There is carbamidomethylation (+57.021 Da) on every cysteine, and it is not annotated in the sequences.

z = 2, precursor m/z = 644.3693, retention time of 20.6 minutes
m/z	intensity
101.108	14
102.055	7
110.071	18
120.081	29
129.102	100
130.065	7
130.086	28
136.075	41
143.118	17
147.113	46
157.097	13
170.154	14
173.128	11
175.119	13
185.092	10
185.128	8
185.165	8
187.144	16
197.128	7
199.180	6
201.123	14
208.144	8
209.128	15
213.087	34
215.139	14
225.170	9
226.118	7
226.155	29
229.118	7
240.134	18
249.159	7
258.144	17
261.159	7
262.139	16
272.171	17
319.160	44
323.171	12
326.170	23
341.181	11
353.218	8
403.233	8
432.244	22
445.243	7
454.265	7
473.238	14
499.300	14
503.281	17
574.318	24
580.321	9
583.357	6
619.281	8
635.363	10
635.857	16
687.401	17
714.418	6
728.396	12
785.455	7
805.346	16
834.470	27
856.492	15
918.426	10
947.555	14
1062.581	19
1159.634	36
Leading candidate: KPDIFIAAIGDK (confident, 99%)
Modified residues: none; Molecular formula: C60H98N14O17; Precursor error: +0.5 ppm; Protein match: Histidine--tRNA ligase (hisS, A3DF35); Protein positions: 326-337; Measured neutral mass: 1286.724 Da; Residues whose order the peaks leave open: none
Peak labels:
129.102 → y1-H2O
147.113 → y1
319.160 → y3
1159.634 → y11
213.087 → internal PD
120.081 → F immonium
226.155 → b2
130.086 → y1-NH3
834.470 → y8
574.318 → y6
326.170 → internal PDI
432.244 → y4
1062.581 → y10
503.281 → y5
687.401 → y7
635.857 → precursor-NH3(2+)
262.139 → y2
209.128 → b2-NH3
856.492 → b8
101.108 → a1
473.238 → internal PDIF
947.555 → y9
201.123 → internal DI-CO
323.171 → b3-H2O
341.181 → b3
635.363 → precursor-H2O(2+)
185.092 → internal PD-CO
580.321 → y11(2+)
403.233 → internal FIAA
208.144 → b2-H2O
185.128 → internal IA
229.118 → internal DI
785.455 → b7
261.159 → internal IF
454.265 → b4
714.418 → b6

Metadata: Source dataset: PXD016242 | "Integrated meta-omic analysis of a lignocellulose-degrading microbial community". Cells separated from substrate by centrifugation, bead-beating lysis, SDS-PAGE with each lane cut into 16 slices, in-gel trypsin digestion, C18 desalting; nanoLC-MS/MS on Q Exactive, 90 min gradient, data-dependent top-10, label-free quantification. Conditions of this sample: organism: SEM1b microbial consortium (Ruminiclostridium thermocellum, Coprothermobacter proteolyticus, Methanothermobacter thermautotrophicus and others); material: cells from culture; medium: spruce cellulose medium; time: 18 h. Enzymatic digestion was performed using trypsin. The mass spectrometer used was Q Exactive, with HCD as the fragmentation method.